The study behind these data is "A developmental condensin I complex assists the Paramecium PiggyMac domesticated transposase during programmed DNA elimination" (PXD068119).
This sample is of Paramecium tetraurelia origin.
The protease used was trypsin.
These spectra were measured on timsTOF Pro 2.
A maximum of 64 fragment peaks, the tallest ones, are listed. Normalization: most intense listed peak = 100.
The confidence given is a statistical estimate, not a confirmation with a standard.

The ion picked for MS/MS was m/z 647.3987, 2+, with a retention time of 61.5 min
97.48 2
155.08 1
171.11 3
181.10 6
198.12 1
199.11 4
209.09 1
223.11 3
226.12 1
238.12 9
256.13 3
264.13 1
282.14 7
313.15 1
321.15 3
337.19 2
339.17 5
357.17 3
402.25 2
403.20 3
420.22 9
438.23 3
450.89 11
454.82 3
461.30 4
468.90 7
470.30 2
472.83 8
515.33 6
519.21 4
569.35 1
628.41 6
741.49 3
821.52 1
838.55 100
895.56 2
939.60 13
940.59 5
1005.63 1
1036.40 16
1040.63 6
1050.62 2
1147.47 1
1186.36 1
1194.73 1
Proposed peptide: VGPTTPIILINR 0.99
Elemental formula: C59H104N16O16 | Calculated monoisotopic mass: 1292.7816 Da | Backbone bonds with an ion: 10 of 11 | Protein: Deacetylase sirtuin-type domain-containing protein (GSPATT00035536001, A0C6J0) | Protein's organism: Paramecium tetraurelia
Annotated peaks: y3+ (402.25) | y4+ (515.33) | y5+ (628.41) | y6+ (741.49) | y7+ (838.55) | y8+ (939.60) | y8++ (470.30) | y9+ (1040.63) | y10++ (569.35) | y11+ (1194.73) | b10+ (1005.63) | y7-NH3+ (821.52) | y8-H2O++ (461.30) | b4-H2O+ (337.19) | b5-H2O+ (438.23) | int. GP (155.08) | int. PT-CO (171.11) | int. PT-H2O (181.10) | int. PT (199.11) | int. GPT-H2O (238.12) | int. GPT (256.13)